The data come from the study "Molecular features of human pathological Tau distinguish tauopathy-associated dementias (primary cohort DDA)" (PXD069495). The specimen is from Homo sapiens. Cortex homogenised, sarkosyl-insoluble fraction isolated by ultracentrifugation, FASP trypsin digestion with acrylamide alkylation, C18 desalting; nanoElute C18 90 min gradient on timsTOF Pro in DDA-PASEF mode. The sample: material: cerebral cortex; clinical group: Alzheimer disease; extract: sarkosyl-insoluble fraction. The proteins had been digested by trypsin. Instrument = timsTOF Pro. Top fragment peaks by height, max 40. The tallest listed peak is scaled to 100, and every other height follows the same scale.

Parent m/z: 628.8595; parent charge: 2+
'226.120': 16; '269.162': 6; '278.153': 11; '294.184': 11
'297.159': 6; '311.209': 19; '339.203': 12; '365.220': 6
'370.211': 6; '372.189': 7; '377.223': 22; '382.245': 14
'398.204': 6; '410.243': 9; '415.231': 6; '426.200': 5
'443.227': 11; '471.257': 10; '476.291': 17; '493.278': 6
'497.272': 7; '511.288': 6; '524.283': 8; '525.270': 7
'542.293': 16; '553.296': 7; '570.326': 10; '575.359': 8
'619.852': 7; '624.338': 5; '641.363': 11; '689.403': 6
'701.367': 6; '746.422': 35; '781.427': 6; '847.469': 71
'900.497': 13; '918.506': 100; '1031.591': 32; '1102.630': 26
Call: GPALATGNVVVMK (very strong)
PTMs: none
Bonds covered: 10 of 12
Protein match: Aldehyde dehydrogenase, mitochondrial (ALDH2, P05091)
Protein positions: 197-209
Protein's organism: Homo sapiens
Specificity: one end was not made by the enzyme
Stretches of unproven order: G1-P2, M12-K13
Peak identities:
'226.120': 16 b3; '269.162': 6 unassigned; '278.153': 11 y2; '294.184': 11 unassigned
'297.159': 6 unassigned; '311.209': 19 a4; '339.203': 12 b4; '365.220': 6 unassigned
'370.211': 6 GNVV internal; '372.189': 7 TGNV internal; '377.223': 22 y3; '382.245': 14 a5
'398.204': 6 unassigned; '410.243': 9 b5; '415.231': 6 y8-H2O++; '426.200': 5 unassigned
'443.227': 11 unassigned; '471.257': 10 unassigned; '476.291': 17 y4; '493.278': 6 b6-H2O
'497.272': 7 unassigned; '511.288': 6 b6; '524.283': 8 unassigned; '525.270': 7 unassigned
'542.293': 16 unassigned; '553.296': 7 unassigned; '570.326': 10 unassigned; '575.359': 8 y5
'619.852': 7 precursor-H2O++; '624.338': 5 unassigned; '641.363': 11 unassigned; '689.403': 6 y6
'701.367': 6 unassigned; '746.422': 35 y7; '781.427': 6 b9; '847.469': 71 y8
'900.497': 13 y9-H2O; '918.506': 100 y9; '1031.591': 32 y10; '1102.630': 26 y11